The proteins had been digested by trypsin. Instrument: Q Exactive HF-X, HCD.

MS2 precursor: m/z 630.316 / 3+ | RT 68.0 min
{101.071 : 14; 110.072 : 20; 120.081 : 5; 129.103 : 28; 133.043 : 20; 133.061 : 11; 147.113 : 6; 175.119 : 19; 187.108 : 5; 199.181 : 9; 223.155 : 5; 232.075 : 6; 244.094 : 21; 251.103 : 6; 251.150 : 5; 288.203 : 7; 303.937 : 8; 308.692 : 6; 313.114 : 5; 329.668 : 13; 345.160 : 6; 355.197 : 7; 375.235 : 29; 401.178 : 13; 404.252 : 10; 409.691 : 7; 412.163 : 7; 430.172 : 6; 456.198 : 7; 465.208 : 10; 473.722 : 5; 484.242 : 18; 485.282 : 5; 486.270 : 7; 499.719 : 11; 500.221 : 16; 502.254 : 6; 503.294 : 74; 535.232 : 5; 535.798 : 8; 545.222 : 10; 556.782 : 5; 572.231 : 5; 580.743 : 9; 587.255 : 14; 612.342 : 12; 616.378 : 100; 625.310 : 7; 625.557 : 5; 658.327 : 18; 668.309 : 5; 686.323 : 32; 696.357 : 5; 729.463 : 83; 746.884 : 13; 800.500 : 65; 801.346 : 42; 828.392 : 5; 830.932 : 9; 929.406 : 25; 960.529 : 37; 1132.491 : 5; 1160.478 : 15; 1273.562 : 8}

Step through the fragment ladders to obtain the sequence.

The precursor ion at m/z 630.316 carries charge 3+, so its neutral mass is 1887.926 Da.

Beginning at water plus a proton (19.018), read the y ions from the C-terminus:
y1 175.119: +156.101 = R
y2 288.203: +113.084 = L/I
y3 375.235: +87.032 = S
y4 503.294: +128.059 = Q
y5 616.378: +113.084 = L/I
y6 729.463: +113.085 = L/I
y7 800.500: +71.037 = A
y8 960.529: +160.029 = C(+57.02)
The gap from the last y ion to the whole peptide (MH+) is 928.40, which corresponds to a gap, left open

b ladder, starting at 1.007 for a proton, read from the N-terminus:
b? 500.221: +499.214 = a gap, left open
b? 587.255: +87.034 = S
b? 686.323: +99.068 = V
b? 801.346: +115.023 = D
b? 929.406: +128.060 = Q
b? 1160.478: +231.072 = a gap that fits A + C(+57.02) (order open)
b? 1273.562: +113.084 = L/I

Putting the steps together: <499.214>SVDQC[Carbamidomethyl]ALLQSLR. This is not a full sequence. L stands for leucine or isoleucine, which have the same mass.

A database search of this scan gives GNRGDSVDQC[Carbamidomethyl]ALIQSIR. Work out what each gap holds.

The gap of 499.214 is GNRGD, calculated 499.214.
Total: 1887.922 Da calculated, 1887.926 Da from the precursor.

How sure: 99%
Marked peaks:
- y5, 616.38
- y6, 729.46
- y4, 503.29
- y7, 800.50
- b8, 801.35
- y8, 960.53
- b7, 686.32
- y3, 375.24
- b9, 929.41
- DQ internal, 244.09
- imm(C(cam)), 133.04
- y1, 175.12
- a7, 658.33
- b5, 500.22
- b11, 1160.48
- imm(Q), 101.07
- b6, 587.26
- b8^2, 401.18
- b9^2, 465.21
- b10^2, 545.22
- b11^2, 580.74
- y9-H2O^2, 535.80
- b12, 1273.56
- y4-NH3, 486.27
- b9-H2O^2, 456.20
- y2, 288.20
- C[Carbamidomethyl]A internal, 232.08
- y5^2, 308.69
- C[Carbamidomethyl]AL internal, 345.16
- SV internal, 187.11
- b11-NH3^2, 572.23
- b7-H2O, 668.31
- y4-H2O, 485.28